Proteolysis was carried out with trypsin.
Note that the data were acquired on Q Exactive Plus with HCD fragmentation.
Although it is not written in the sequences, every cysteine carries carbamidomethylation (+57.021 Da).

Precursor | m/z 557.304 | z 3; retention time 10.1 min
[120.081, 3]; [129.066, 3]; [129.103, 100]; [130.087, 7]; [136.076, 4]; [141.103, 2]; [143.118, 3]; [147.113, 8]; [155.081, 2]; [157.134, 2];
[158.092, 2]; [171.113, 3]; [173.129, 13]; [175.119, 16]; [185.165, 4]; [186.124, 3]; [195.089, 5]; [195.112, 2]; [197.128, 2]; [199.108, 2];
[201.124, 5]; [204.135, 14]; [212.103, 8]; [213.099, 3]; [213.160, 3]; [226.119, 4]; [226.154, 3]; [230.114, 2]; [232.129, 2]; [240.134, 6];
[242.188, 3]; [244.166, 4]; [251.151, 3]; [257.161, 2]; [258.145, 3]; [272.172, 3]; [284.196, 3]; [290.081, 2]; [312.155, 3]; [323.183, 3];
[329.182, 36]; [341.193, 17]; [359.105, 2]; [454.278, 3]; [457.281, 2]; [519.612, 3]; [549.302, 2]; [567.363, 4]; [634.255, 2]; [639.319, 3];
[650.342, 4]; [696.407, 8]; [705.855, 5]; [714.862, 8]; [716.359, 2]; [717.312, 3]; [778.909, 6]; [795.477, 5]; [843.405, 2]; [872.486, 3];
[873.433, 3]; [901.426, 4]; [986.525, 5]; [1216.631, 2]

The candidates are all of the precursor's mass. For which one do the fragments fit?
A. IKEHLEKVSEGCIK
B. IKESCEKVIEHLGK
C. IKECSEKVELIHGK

Pick C, IKECSEKVELIHGK. b and y ions that find a matching peak: 6 for A, 10 for B and 12 for C.

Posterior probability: 99%
Peak labels: 147.11 (y1+ +K); 204.14 (y2+ +G); 341.19 (y3+ +H); 454.28 (y4+ +I); 567.36 (y5+ +L); 696.41 (y6+ +E); 795.48 (y7+ +V); 650.34 (y11++); 714.86 (y12++ +E); 778.91 (y13++ +K); 519.61 (y13+++); 242.19 (b2+ +IK); 1216.63 (b10+); 129.10 (y1-H2O+); 130.09 (y1-NH3+); 186.12 (y2-H2O+); 323.18 (y3-H2O+); 705.86 (y12-H2O++)